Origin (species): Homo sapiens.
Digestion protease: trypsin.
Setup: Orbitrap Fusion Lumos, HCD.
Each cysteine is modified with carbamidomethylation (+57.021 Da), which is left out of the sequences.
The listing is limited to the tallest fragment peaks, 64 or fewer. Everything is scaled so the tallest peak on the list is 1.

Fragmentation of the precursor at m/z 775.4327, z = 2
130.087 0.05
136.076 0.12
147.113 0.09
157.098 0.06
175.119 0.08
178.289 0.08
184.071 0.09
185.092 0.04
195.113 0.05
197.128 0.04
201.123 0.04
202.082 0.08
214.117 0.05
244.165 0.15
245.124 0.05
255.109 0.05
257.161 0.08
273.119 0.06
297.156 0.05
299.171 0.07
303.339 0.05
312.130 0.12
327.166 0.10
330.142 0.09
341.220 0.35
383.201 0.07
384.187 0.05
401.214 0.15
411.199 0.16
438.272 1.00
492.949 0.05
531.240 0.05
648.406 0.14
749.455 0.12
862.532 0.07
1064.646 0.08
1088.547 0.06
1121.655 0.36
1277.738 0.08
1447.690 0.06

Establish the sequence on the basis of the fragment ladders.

The precursor's neutral mass is 1548.851 Da, given m/z 775.4327 and charge 2+.

y ions: C-terminus first, starting mass water plus a proton (19.018):
y1 147.113: +128.095 = K
y2 244.165: +97.052 = P
y3 341.220: +97.055 = P
y4 438.272: +97.052 = P
y6 648.406: +210.134 = a mass that would fit L/I + P
y7 749.455: +101.049 = T
y8 862.532: +113.077 = L/I
y10 1064.646: +202.114 = perhaps T + T
y11 1121.655: +57.009 = G
y? 1277.738: +156.083 = a mass that would fit R, or G + V
From the end of the y ladder to the whole peptide (MH+): 272.12 = a gap, left open

From a start of one proton (1.007), the b ions read from the N-terminal end:
b? 202.082: +201.075 = a mass that would fit N + S
b? 273.119: +71.037 = A
b? 330.142: +57.023 = G

Between the cleavages of b 330.142 and y 1121.655, by the precursor mass: 99.07 = V

Together the steps give {201.075}AGVG{202.114}LT{210.134}PPPK, with each open stretch written as its mass. Mass does not tell L from I, so L stands for either.

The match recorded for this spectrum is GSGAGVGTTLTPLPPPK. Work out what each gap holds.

- GSG: calculated 201.075, observed 201.075
- TT: calculated 202.095, observed 202.114
- PL: calculated 210.137, observed 210.134
The peptide's calculated mass is 1548.851 Da.

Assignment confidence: firm
Identified fragments:
147.113,y1
244.165,y2
341.220,y3
438.272,y4
648.406,y6
749.455,y7
862.532,y8
1064.646,y10
1121.655,y11
1277.738,y13
202.082,b3
273.119,b4
330.142,b5
130.087,y1-NH3
184.071,b3-H2O
255.109,b4-H2O
312.130,b5-H2O
411.199,b6-H2O
245.124,a4
157.098,int GV
195.113,int PP
214.117,int GVG